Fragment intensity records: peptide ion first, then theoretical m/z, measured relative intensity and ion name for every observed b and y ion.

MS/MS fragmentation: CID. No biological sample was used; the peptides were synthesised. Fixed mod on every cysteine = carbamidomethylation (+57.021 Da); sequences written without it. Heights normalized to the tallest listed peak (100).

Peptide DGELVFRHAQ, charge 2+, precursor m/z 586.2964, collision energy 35
528.7829 100 <y9++>
658.3420 82 <y5+>
513.2618 69 <b9++>
757.4104 45 <y6+>
477.7432 28 <b8++>
435.7509 27 <y7++>
302.0983 23 <b3+>
415.1823 21 <b4+>
954.4792 20 <b8+>
511.2736 19 <y4+>
817.4203 15 <b7+>
1025.5164 14 <b9+>
514.2507 12 <b5+>
870.4944 12 <y7+>
355.1725 7 <y3+>
500.2722 7 <y8++>
379.2088 6 <y6++>
218.1135 6 <y2+>
173.0557 2 <b2+>
661.3192 2 <b6+>
329.6746 1 <y5++>
999.5370 1 <y8+>
409.2138 1 <b7++>
1056.5585 1 <y9+>

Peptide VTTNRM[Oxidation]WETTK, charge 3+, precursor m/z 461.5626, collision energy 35
591.7822 100 <y9++>
642.3061 70 <y10++>
201.1234 12 <b2+>
541.2584 7 <y8++>
453.2185 3 <b7++>
349.2082 2 <y3+>
664.3301 2 <y5+>
478.2508 2 <y4+>
618.7875 1 <b10++>
484.2369 1 <y7++>
517.7398 1 <b8++>
360.1789 1 <b6++>
568.2637 1 <b9++>
572.3151 1 <b5+>
286.6612 1 <b5++>
811.3655 1 <y6+>
332.6687 1 <y5++>
175.1077 1 <y3++>
406.1864 1 <y6++>
719.3505 1 <b6+>
248.1605 1 <y2+>
147.1128 1 <y1+>
239.6290 1 <y4++>
302.1711 1 <b3+>
905.4298 1 <b7+>
1034.4724 1 <b8+>
1135.5200 1 <b9+>

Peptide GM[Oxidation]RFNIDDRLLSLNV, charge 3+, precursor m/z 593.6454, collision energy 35
831.4250 100 <b14++>
774.4036 62 <b13++>
674.3455 50 <b11++>
432.2453 13 <y4+>
717.8616 11 <b12++>
232.1292 8 <y2+>
617.8035 4 <b10++>
579.3299 2 <y10++>
545.3293 2 <y5+>
561.2615 2 <b9++>
345.2133 2 <y3+>
368.1840 2 <b6++>
425.6974 1 <b7++>
850.3876 1 <b7+>
709.8856 1 <y12++>
929.5414 1 <y8+>
1044.5684 1 <y9+>
735.3607 1 <b6+>
658.4134 1 <y6+>
622.2766 1 <b5+>
483.2109 1 <b8++>
965.4146 1 <b8+>
814.5145 1 <y7+>
508.2337 1 <b4+>
522.7878 1 <y9++>
465.2744 1 <y8++>
361.1653 1 <b3+>
311.6419 1 <b5++>
787.9361 1 <y13++>
407.7609 1 <y7++>
861.4538 1 <y14++>
205.0641 1 <b2+>
181.0863 1 <b3++>
1157.6525 1 <y10+>
636.3513 1 <y11++>

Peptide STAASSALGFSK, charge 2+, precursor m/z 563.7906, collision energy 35
796.4199 100 <y8+>
938.4942 77 <y10+>
438.2347 69 <y4+>
709.3879 52 <y7+>
867.4570 48 <y9+>
551.3188 39 <y5+>
331.1612 38 <b4+>
234.1448 29 <y2+>
622.3559 29 <y6+>
381.2133 26 <y3+>
893.4363 24 <b10+>
689.3464 24 <b8+>
469.7507 24 <y10++>
189.0870 18 <b2+>
418.1932 17 <b5+>
260.1241 15 <b3+>
746.3679 15 <b9+>
505.2253 8 <b6+>
576.2624 7 <b7+>
980.4683 6 <b11+>
520.2745 4 <y11++>
355.1976 1 <y7++>
434.2322 1 <y9++>
1039.5419 1 <y11+>

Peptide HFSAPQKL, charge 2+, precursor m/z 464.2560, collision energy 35
668.3151 100 <b6+>
643.3774 62 <y6+>
285.1346 53 <b2+>
443.2037 33 <b4+>
790.4457 28 <y7+>
260.1969 20 <y2+>
485.3082 15 <y4+>
796.4100 8 <b7+>
556.3453 7 <y5+>
398.7086 5 <b7++>
372.1666 4 <b3+>
540.2565 4 <b5+>
243.1577 3 <y4++>
270.6319 2 <b5++>
334.6612 2 <b6++>
395.7265 1 <y7++>
388.2554 1 <y3+>
222.1055 1 <b4++>
132.1019 1 <y1+>
322.1923 1 <y6++>

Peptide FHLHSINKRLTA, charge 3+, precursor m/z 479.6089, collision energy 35
576.8460 100 <y10++>
451.7745 31 <y8++>
285.1346 29 <b2+>
520.3040 25 <y9++>
645.3755 20 <y11++>
489.2694 14 <b8++>
702.4257 11 <y6+>
398.2187 10 <b3+>
268.1424 10 <b4++>
425.2219 10 <b7++>
674.3859 8 <b11++>
351.7165 6 <y6++>
460.2878 6 <y4+>
408.2585 6 <y7++>
368.2005 5 <b6++>
588.3828 5 <y5+>
567.3199 4 <b9++>
902.5418 3 <y8+>
311.6584 3 <b5++>
622.3096 2 <b5+>
294.6950 2 <y5++>
535.2776 2 <b4+>
815.5098 2 <y7+>
735.3937 1 <b6+>
191.1026 1 <y2+>
143.0709 1 <b2++>
849.4366 1 <b7+>
304.1867 1 <y3+>
1039.6007 1 <y9+>
1152.6848 1 <y10+>

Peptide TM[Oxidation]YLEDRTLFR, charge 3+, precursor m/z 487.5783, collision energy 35
606.8222 100 <y9++>
525.2377 12 <b4+>
525.2905 12 <y8++>
468.7485 10 <y7++>
404.2272 9 <y6++>
680.3399 8 <y10++>
249.0903 5 <b2+>
346.7137 3 <y5++>
412.1537 2 <b3+>
654.2803 2 <b5+>
463.2078 1 <b7++>
435.2714 1 <y3+>
536.3191 1 <y4+>
322.1874 1 <y2+>
175.1190 1 <y1+>
570.2737 1 <b9++>
513.7317 1 <b8++>
769.3073 1 <b6+>
643.8079 1 <b10++>
218.1394 1 <y3++>
692.4202 1 <y5+>
807.4471 1 <y6+>
936.4897 1 <y7+>
161.5973 1 <y2++>
1026.4561 1 <b8+>
1139.5402 1 <b9+>
925.4084 1 <b7+>

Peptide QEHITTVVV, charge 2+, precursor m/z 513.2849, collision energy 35
454.7455 100 <b8++>
809.4152 27 <b7+>
405.2112 14 <b7++>
908.4836 11 <b8+>
217.1547 9 <y2+>
897.5040 2 <y8+>
710.3468 1 <b6+>
609.2991 1 <b5+>
417.2708 1 <y4+>
395.1674 1 <b3+>
316.2231 1 <y3+>
449.2556 1 <y8++>
258.1085 1 <b2+>
518.3184 1 <y5+>
631.4025 1 <y6+>
768.4614 1 <y7+>
508.2514 1 <b4+>

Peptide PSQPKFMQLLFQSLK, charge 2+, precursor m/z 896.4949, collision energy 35
1479.8392 100 <y12+>
740.4232 67 <y12++>
1107.6230 65 <y9+>
1254.6915 40 <y10+>
848.5240 36 <y7+>
1170.6340 34 <b10+>
816.4073 33 <b7+>
622.3559 32 <y5+>
766.9001 31 <b13++>
823.4421 29 <b14++>
1317.7024 28 <b11+>
976.5826 27 <y8+>
804.4525 24 <y13++>
1057.5499 22 <b9+>
735.4399 21 <y6+>
944.4658 18 <b8+>
685.3668 17 <b6+>
691.8969 17 <y11++>
723.3841 16 <b12++>
1645.8771 14 <b14+>
347.2289 14 <y3+>
659.3549 13 <b11++>
529.2786 12 <b9++>
538.2984 11 <b5+>
1445.7610 11 <b12+>
1532.7930 10 <b13+>
313.1506 10 <b3+>
554.3152 10 <y9++>
475.2875 8 <y4+>
410.2034 7 <b4+>
1382.7865 6 <y11+>
260.1969 3 <y2+>
1607.8978 1 <y13+>